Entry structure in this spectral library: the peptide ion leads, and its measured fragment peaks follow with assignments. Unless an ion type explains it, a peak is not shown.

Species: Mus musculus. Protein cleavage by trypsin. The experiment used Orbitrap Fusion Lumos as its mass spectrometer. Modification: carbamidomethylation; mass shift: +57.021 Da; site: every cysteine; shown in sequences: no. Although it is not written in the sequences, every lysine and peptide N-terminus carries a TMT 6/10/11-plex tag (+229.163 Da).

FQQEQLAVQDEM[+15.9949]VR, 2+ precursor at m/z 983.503
158.093	11	y1-17
175.119	47	y1
228.135	6	int. VQ
230.171	100	tag ion
240.098	10	int. QE-18
244.093	7	int. QD
257.161	14	y2-17
258.109	7	int. QE
274.188	17	y2
349.245	34	a1
357.225	23	y3-64
377.239	46	b1
386.168	8	int. QQE
477.303	14	a2
486.268	64	y4-64
505.298	39	b2
601.295	7	y5-64
605.362	12	a3
633.357	28	b3
729.354	7	y6-64
734.405	15	a4
762.399	34	b4
828.422	10	y7-64
862.463	16	a5
873.433	7	b5-17
890.458	61	b5
899.459	15	y8-64
951.501	23	precursor-64^2+
975.548	9	a6
1003.542	35	b6
1012.543	12	y9-64
1057.552	6	b7-17
1074.579	34	b7
1140.601	12	y10-64
1173.647	15	b8
1269.645	9	y11-64
1397.703	5	y12-64
1416.734	10	b10
1525.763	7	y13-64
How sure: near certain